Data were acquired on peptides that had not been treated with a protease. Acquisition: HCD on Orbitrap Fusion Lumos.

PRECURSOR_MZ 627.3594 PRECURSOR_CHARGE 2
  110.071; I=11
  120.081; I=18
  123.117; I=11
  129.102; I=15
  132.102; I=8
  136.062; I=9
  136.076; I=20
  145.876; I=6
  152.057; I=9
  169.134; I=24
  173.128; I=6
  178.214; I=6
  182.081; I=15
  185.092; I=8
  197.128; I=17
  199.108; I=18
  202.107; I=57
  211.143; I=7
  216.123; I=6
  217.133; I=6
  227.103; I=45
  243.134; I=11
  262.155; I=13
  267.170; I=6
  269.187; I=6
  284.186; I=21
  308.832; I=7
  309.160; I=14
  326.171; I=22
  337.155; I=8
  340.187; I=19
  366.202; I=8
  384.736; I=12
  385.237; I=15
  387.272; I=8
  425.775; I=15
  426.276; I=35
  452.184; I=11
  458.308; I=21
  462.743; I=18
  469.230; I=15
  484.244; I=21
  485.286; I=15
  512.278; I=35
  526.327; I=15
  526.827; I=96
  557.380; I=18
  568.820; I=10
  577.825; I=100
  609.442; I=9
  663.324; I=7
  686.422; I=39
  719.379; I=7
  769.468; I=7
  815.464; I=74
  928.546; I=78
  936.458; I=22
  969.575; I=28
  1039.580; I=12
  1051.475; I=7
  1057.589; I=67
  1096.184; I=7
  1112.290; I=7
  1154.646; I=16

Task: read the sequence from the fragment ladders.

Precursor at m/z 627.3594 and 2+, hence neutral mass 1252.704 Da.

y ions in order from the C-terminus, measured from water plus a proton (19.018):
y1 132.102: +113.084 = L/I
y3 387.272: +255.170 = possibly R + V (order not shown)
y4 458.308: +71.036 = A
y5 557.380: +99.072 = V
y6 686.422: +129.042 = E
y7 815.464: +129.042 = E
y8 928.546: +113.082 = L/I
y9 1057.589: +129.043 = E
y10 1154.646: +97.057 = P
Gap from the last y ion to MH+: 99.07 = V

We read the b series from the N-terminus, starting from a proton (1.007):
b2 197.128: +196.121 = possibly P + V (order not shown)
b3 326.171: +129.043 = E

Putting the steps together: VPELEEVA[255.170 Da]L. This is not a full sequence. Each L may be isoleucine.

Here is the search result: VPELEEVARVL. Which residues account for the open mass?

255.170: RV, 255.170 by calculation
The peptide's calculated mass is 1252.703 Da.

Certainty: 99%
Identified fragments:
132.102	y1 +L
387.272	y3 +RV
458.308	y4 +A
557.380	y5 +V
686.422	y6 +E
815.464	y7 +E
928.546	y8 +L
1057.589	y9 +E
1154.646	y10 +P
577.825	y10++
197.128	b2 +VP
326.171	b3 +E
512.278	b9++
1039.580	y9-H2O
568.820	y10-H2O++
169.134	a2
199.108	internal PE-CO
227.103	internal PE
243.134	internal EL
340.187	internal PEL
469.230	internal PELE